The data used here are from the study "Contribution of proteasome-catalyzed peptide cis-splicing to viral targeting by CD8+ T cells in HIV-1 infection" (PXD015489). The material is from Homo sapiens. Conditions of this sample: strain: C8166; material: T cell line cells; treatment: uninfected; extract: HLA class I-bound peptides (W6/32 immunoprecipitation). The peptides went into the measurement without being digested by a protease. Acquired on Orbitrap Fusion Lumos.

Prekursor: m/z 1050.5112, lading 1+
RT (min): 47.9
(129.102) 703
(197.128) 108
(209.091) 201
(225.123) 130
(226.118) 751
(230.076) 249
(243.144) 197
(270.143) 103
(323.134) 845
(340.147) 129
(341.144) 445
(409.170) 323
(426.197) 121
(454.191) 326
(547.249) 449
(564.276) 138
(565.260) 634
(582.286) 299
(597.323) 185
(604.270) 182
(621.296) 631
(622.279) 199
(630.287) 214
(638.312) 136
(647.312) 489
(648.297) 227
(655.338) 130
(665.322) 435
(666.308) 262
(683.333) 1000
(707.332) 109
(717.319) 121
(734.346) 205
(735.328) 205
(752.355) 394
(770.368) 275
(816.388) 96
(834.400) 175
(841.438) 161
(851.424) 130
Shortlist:
* (pyro)-QLDNKTSVY, 99%
Mods: cyclisation to pyroglutamate on the N-terminus
Monoisotopic mass: 1049.5029 Da
Error: +0.9 ppm
Explained intensity: 39%
Bond coverage: 6 of 8
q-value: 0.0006
Organism: Homo sapiens
Observed mass: 1049.504 Da
Matched peaks: b6 at 683.333, b5-NH3 at 565.260, b6-H2O at 665.322, b7-H2O at 752.355, b4 at 454.191, b5 at 582.286, b7 at 770.368, b6-NH3 at 666.308, y5 at 597.323, b5-H2O at 564.276, b8-H2O at 851.424, b2 at 225.123, a6 at 655.338, b3 at 340.147, a4 at 426.197, a2 at 197.128